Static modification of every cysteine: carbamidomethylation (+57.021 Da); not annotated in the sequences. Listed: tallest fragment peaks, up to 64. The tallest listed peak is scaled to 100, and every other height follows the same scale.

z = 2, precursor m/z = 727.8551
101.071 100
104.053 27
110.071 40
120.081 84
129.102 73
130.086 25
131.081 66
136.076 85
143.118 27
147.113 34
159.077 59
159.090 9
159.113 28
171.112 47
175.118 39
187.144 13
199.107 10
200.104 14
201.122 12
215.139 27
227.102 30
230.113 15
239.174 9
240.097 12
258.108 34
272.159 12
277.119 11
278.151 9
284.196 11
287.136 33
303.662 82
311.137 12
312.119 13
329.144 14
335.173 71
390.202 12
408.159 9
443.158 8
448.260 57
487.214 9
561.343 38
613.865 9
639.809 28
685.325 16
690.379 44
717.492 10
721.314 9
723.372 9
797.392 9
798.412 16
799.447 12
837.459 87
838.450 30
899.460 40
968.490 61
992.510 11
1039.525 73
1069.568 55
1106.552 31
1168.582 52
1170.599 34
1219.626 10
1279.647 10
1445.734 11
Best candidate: SAQEAMFELLGMK 0.99
Molecular formula: C63H103N15O20S2; Calculated monoisotopic mass: 1453.6945 Da; Error: +0.8 ppm; Bond coverage: 11 of 12; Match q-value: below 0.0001; From protein: Aspartate--tRNA(Asp/Asn) ligase (aspS1, Q8DSG3); Location: 492-504; Protein's organism: Streptococcus mutans; Residues the ladder does not order: S1-A2
Peak identities: {"y(1)": 147.113, "y(2)": 278.151, "y(3)": 335.173, "y(4)": 448.260, "y(5)": 561.343, "y(6)": 690.379, "y(7)": 837.459, "y(8)": 968.490, "y(9)": 1039.525, "y(10)": 1168.582, "b(2)": 159.077, "b(3)": 287.136, "b(5)": 487.214, "y(1)-H2O": 129.102, "y(1)-NH3": 130.086, "y(11)-H2O 2+": 639.809, "a(2)": 131.081, "int. LG-CO": 143.118, "int. LG": 171.112, "int. AQ": 200.104, "int. QE-CO": 230.113, "int. QE-H2O": 240.097, "int. QE": 258.108, "int. FE": 277.119, "int. LLG": 284.196, "int. AQE-H2O": 311.137, "int. AQE": 329.144, "int. FEL": 390.202, "int. MFE": 408.159, "Imm-Q": 101.071, "Imm-M": 104.053, "Imm-F": 120.081}

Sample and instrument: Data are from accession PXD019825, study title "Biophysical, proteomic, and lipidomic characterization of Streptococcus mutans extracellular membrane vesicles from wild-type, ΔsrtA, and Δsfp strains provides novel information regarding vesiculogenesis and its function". Sample from Streptococcus mutans serotype C. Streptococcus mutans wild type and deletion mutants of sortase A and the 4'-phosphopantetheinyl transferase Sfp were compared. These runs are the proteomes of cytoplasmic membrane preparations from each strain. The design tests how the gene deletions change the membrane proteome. Experimental condition: material: cytoplasmic membrane; medium: Terleckyj defined medium; genotype: wild type. Protease used: trypsin. Run on Q Exactive HF.